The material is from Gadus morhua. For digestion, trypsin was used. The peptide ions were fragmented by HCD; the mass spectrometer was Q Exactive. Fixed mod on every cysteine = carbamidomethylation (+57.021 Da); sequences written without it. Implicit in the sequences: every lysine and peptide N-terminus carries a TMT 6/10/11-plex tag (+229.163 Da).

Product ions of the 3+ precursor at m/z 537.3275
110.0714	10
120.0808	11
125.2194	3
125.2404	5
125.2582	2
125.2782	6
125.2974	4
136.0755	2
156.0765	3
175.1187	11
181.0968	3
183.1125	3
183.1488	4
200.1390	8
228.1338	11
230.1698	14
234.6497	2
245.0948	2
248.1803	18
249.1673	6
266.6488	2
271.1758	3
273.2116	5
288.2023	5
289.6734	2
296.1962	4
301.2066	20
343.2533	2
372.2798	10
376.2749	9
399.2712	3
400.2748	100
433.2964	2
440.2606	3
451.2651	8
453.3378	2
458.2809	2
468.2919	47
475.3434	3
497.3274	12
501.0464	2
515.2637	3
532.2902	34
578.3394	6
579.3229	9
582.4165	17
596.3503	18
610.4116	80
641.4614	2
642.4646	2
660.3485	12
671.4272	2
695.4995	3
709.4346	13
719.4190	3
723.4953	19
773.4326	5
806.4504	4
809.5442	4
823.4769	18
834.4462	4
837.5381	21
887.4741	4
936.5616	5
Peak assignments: 175.1187 y1; 288.2023 y2; 532.2902 y4; 266.6488 y4²⁺; 660.3485 y5; 773.4326 y6; 887.4741 y7; 301.2066 b1; 400.2748 b2; 497.3274 b3; 610.4116 b4; 723.4953 b5; 837.5381 b6; 271.1758 y2-NH3; 468.2919 y4-CH4SO; 515.2637 y4-NH3; 234.6497 y4-CH4SO²⁺; 596.3503 y5-CH4SO; 709.4346 y6-CH4SO; 823.4769 y7-CH4SO; 936.5616 y8-CH4SO; 273.2116 a1; 372.2798 a2; 582.4165 a4; 695.4995 a5; 809.5442 a6; 200.1390 LN-CO internal; 228.1338 LN internal; 245.0948 PM[Oxidation] internal; 230.1698 intact tag
Ranking:
#1 AVPILNIQPM[Oxidation]LR 99%
Formula: C70[13C]4H129N18[15N]O18S | Intensity explained: 76% | Backbone bonds with an ion: 10 of 11 | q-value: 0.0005 | Precursor neutral mass: 1608.961 Da